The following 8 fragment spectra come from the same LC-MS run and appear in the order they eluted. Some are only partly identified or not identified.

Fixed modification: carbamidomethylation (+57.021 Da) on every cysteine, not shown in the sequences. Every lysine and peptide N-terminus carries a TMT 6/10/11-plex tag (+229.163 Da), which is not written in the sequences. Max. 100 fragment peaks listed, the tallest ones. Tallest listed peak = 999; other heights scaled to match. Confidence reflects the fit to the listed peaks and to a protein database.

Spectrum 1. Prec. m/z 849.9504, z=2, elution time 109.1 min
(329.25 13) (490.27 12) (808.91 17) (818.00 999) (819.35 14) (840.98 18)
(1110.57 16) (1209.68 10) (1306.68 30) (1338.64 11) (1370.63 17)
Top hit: VM[Oxidation]LYQISEEVSR [90%]
Matched peaks: 329.25 (b1) | 490.27 (y4) | 1110.57 (y9) | 1209.68 (b8) | 1338.64 (b9) | 1370.63 (y11)

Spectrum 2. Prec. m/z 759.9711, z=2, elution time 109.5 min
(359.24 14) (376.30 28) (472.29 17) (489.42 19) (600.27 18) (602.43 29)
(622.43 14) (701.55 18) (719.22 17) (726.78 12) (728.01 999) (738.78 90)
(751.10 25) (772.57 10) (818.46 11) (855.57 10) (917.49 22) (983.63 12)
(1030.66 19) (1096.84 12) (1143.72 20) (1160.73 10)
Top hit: EIQM[Oxidation]AVLLK [90%]
Matched peaks: 376.30 (y1) | 489.42 (y2) | 602.43 (y3) | 751.10 (precursor-H2O^2) | 818.46 (b5) | 917.49 (b6)

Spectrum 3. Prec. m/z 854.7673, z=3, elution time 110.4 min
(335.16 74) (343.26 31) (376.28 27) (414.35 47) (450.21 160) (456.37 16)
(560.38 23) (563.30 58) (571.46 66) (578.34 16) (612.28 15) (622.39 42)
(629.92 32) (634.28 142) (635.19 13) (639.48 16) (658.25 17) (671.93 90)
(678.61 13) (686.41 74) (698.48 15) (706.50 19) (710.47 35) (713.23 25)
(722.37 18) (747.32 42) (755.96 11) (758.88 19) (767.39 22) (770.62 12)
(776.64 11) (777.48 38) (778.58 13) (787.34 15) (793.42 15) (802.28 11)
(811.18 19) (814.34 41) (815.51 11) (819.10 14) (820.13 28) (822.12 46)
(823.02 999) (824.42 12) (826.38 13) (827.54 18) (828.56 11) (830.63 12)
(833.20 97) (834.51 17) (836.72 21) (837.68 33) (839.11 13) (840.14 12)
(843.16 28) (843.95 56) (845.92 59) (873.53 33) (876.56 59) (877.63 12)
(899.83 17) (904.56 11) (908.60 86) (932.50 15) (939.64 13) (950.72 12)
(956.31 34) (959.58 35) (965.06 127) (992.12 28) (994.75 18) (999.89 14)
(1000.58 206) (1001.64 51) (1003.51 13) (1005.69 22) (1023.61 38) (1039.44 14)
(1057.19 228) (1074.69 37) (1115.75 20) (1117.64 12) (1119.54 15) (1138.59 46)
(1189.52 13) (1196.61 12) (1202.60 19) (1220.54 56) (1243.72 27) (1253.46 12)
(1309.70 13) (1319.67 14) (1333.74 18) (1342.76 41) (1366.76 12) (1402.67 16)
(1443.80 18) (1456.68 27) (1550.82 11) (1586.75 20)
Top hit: LAPQAYQNQVTNEEIAIDCR [99%]
Matched peaks: 335.16 (y2) | 343.26 (b1) | 414.35 (b2) | 450.21 (y3) | 560.38 (y9^2) | 563.30 (y4) | 634.28 (y5) | 635.19 (y5 isotope) | 671.93 (b10^2) | 710.47 (b5) | 747.32 (y6) | 843.95 (b13^2) | 873.53 (b6) | 876.56 (y7) | 877.63 (y7 isotope) | 908.60 (b14^2) | 965.06 (b15^2) | 1000.58 (b16^2) | 1057.19 (b17^2) | 1115.75 (b8) | 1220.54 (y10) | 1243.72 (b9) | 1342.76 (b10)

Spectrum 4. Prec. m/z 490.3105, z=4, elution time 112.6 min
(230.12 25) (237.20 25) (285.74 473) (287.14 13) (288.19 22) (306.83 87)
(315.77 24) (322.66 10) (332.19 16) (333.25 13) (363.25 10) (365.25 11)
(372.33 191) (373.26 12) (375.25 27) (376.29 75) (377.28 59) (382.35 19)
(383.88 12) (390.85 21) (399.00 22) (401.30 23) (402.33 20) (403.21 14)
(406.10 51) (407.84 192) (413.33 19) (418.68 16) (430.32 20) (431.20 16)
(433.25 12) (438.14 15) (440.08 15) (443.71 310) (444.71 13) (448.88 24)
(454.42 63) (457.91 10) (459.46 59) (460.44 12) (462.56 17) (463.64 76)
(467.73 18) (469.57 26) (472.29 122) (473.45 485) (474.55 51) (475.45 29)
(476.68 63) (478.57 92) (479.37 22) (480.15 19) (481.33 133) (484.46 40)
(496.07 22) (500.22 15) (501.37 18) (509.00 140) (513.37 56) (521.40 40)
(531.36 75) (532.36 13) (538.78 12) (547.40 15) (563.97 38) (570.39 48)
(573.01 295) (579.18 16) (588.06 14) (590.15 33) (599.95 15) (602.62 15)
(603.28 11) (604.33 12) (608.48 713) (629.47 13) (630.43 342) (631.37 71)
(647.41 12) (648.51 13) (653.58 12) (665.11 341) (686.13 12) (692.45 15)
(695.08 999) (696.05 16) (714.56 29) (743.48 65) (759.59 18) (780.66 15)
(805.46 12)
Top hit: TVTVLAQVHPIPPK [99%]
Matched peaks: 237.20 (y2^2) | 285.74 (y3^2) | 372.33 (b5^2) | 376.29 (y1) | 407.84 (b6^2) | 443.71 (y10^3) | 472.29 (b7^2) | 473.45 (y2) | 474.55 (y2 isotope) | 509.00 (y7^2) | 513.37 (b3-H2O) | 521.40 (b8^2) | 531.36 (b3) | 532.36 (b3 isotope) | 570.39 (y3) | 573.01 (y8^2) | 608.48 (y9^2) | 630.43 (b4) | 631.37 (b4 isotope) | 665.11 (y10^2) | 695.08 (b11^2) | 714.56 (y11^2)

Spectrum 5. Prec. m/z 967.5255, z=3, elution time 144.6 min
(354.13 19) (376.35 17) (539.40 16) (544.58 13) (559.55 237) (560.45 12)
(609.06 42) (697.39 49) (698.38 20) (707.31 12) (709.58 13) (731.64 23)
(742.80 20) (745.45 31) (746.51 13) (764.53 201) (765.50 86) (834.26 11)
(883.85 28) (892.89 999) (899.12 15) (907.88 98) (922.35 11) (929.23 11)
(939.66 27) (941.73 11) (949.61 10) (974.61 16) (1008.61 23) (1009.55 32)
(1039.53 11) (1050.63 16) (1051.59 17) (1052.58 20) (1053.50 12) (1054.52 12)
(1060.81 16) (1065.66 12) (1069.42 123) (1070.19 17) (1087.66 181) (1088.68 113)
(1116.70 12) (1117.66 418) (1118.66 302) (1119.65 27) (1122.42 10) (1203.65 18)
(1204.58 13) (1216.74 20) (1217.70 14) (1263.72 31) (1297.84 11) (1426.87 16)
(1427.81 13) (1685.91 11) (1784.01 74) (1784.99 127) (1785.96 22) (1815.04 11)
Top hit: SMPTVTQIPLEGSNVPQQPQYK [99%]
Matched peaks: 559.55 (y7^2) | 609.06 (y8^2) | 742.80 (b12^2) | 745.45 (b5) | 764.53 (y4) | 765.50 (y4 isotope) | 892.89 (b15^2) | 907.88 (y14^2) | 974.61 (b7) | 1069.42 (b18^2) | 1087.66 (b8) | 1088.68 (b8 isotope) | 1117.66 (y7) | 1118.66 (y7 isotope) | 1426.87 (b11) | 1427.81 (b11 isotope) | 1784.01 (b15)

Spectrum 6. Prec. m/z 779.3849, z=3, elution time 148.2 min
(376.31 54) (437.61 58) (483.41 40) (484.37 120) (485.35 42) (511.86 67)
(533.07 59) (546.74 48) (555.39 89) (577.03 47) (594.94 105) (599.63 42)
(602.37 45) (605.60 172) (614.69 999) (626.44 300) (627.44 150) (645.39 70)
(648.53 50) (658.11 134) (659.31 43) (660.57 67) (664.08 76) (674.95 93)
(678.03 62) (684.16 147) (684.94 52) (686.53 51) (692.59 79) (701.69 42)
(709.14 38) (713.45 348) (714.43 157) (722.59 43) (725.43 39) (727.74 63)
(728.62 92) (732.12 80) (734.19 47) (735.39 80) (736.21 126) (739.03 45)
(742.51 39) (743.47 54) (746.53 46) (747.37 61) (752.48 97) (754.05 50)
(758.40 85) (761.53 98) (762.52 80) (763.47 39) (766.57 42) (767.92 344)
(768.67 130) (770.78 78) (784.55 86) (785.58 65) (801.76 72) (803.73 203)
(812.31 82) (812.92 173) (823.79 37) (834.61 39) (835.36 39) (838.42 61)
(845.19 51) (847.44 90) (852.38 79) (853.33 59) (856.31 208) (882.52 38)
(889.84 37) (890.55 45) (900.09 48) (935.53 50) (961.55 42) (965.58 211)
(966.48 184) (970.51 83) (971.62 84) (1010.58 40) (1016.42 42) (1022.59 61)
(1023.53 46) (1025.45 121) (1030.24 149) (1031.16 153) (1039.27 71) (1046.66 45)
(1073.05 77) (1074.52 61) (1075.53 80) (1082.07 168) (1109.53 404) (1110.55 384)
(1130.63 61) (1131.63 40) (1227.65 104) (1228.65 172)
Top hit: M[Oxidation]VESCLGSPCWASPQLLR [99%]
Matched peaks: 594.94 (b9-H2O^2) | 614.69 (y10^2) | 626.44 (y5) | 627.44 (y5 isotope) | 658.11 (y11^2) | 674.95 (b10-H2O^2) | 684.16 (b10^2) | 713.45 (y6) | 714.43 (y6 isotope) | 767.92 (b11-H2O^2) | 784.55 (y7) | 812.31 (b12^2) | 852.38 (b5) | 965.58 (b6) | 970.51 (y8) | 971.62 (y17-H2O^2) | 1022.59 (b7) | 1023.53 (b7 isotope) | 1109.53 (b8) | 1130.63 (y9) | 1131.63 (y9 isotope) | 1227.65 (y10)

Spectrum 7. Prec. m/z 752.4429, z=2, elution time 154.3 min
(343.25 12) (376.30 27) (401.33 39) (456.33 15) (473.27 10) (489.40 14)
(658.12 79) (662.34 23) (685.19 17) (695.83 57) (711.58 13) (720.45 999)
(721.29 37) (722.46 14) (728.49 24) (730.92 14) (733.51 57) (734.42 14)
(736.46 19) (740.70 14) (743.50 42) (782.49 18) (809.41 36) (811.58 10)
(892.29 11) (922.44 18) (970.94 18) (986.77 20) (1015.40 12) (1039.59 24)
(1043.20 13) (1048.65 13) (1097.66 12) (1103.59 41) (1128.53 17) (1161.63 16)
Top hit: LLSM[Oxidation]GQLDLLR [75%] or IGNSGVEEIK [5%]
More than one peptide fits the precursor and some of the fragments.
Matched peaks, assuming the first: 401.33 (y3) | 662.34 (a4) | 743.50 (precursor-H2O^2) | 1103.59 (b8)

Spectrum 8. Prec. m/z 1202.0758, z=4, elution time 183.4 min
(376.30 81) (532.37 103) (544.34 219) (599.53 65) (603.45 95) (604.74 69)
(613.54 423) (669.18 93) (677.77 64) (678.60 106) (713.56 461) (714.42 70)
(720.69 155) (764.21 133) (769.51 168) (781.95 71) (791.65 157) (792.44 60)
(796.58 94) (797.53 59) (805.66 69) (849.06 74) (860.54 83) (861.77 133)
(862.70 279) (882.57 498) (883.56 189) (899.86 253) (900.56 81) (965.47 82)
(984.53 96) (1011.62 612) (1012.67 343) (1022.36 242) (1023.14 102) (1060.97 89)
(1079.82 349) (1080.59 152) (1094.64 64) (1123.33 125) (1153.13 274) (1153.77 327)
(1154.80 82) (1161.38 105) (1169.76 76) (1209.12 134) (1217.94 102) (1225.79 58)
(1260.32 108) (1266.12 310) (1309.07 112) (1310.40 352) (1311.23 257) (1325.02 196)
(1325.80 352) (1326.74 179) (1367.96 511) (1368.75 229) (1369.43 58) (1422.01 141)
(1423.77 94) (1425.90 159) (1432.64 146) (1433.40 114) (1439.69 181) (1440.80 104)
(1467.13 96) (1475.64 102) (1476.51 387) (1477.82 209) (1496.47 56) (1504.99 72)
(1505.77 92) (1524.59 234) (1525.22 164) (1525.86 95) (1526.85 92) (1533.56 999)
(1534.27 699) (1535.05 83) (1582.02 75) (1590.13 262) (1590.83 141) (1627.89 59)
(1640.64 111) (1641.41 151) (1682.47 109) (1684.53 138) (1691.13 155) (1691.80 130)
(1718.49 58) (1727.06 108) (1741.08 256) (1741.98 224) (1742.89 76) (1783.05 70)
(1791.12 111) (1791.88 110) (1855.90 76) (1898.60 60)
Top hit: LSNPQIEWQNSTIDSEDGEQFDNMTDGVAEPMHGSLAGVK [99%]
Matched peaks: 376.30 (y1) | 532.37 (y3) | 544.34 (b3) | 599.53 (b8^2) | 603.45 (y4) | 613.54 (y10^2) | 677.77 (y11^2) | 713.56 (y12^2) | 769.51 (b5) | 791.65 (y14^2) | 860.54 (y7) | 882.57 (b6) | 883.56 (b6 isotope) | 1011.62 (b7) | 1012.67 (b7 isotope) | 1079.82 (y19^2) | 1153.13 (y20^2) | 1169.76 (a8) | 1225.79 (y10) | 1310.40 (y23^2) | 1325.80 (b9) | 1326.74 (b9 isotope) | 1367.96 (y24^2) | 1425.90 (y12) | 1432.64 (y25^2) | 1475.64 (y26^2) | 1504.99 (b24^2) | 1533.56 (y27^2) | 1582.02 (y14) | 1590.13 (y28^2) | 1627.89 (b12) | 1640.64 (y29^2) | 1641.41 (b27^2) | 1691.13 (b28^2) | 1741.08 (y31^2 or b13) | 1791.12 (b30^2) | 1855.90 (b14)

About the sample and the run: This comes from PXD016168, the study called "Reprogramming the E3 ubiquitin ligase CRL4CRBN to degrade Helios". The sample was sourced from Homo sapiens. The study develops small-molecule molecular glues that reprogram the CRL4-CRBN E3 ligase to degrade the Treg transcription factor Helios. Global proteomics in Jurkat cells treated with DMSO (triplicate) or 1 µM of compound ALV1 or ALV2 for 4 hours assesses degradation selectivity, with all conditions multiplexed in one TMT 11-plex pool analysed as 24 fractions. Urea lysis, reduction/alkylation, methanol/chloroform precipitation, LysC/trypsin digestion, TMT 11-plex labelling, high-pH reversed-phase fractionation into 24 pooled fractions; nanoLC 190 min gradient on Orbitrap Fusion Lumos. Conditions of this sample: run type: fraction series; strain: Jurkat; material: cells; health: T-cell acute lymphoblastic leukemia cell line; time: 4 hours; tmt channels: vehicle (DMSO) x3, ALV1 1 µM, ALV2 1 µM; fraction: 9. Digest: trypsin. Spectra were recorded on Orbitrap Fusion Lumos using CID fragmentation. The fragment scans are low resolution (about ±0.5 m/z).